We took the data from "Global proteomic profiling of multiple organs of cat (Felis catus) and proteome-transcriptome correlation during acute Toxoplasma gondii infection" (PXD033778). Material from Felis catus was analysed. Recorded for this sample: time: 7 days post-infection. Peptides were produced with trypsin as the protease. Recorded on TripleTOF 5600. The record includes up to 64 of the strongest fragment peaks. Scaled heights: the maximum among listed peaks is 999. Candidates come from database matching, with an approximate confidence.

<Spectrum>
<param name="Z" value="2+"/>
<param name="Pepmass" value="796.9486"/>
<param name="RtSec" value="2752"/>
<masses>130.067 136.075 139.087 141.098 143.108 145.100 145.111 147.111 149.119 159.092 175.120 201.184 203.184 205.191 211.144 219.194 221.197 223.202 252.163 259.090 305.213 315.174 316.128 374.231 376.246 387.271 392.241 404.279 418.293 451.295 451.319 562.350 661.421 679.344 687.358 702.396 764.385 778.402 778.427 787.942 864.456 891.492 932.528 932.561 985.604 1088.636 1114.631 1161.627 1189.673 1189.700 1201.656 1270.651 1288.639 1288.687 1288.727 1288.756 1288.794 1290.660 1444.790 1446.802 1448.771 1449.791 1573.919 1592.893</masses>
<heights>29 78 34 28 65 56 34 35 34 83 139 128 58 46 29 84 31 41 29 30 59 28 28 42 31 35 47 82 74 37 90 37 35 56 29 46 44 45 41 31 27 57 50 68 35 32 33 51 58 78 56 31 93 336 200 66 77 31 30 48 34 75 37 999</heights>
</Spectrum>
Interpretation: (itraq8)-SSEAVIWEVLR - 90%
Mods: an iTRAQ 8-plex tag on the N-terminus; Elemental formula: C65[13C]7H117N18[15N]O21; Theoretical neutral mass: 1591.8877 Da; Error: -3.1 ppm; Bond coverage: 7 of 10; Protein match: MAGE domain-containing protein (MAGED2, A0ABI7W9T9); Position in protein: 374-384; Precursor neutral mass: 1591.883 Da; Stretches of unproven order: E3-A4, W7-E8, V9-L10
Marked peaks:
159.092	imm W
175.120	y1
305.213	whole tag
387.271	y3
392.241	b1
679.344	b4
702.396	y5
778.427	b5
787.942	parent-H2O++
891.492	b6
1114.631	y9
1201.656	y10
1592.893	parent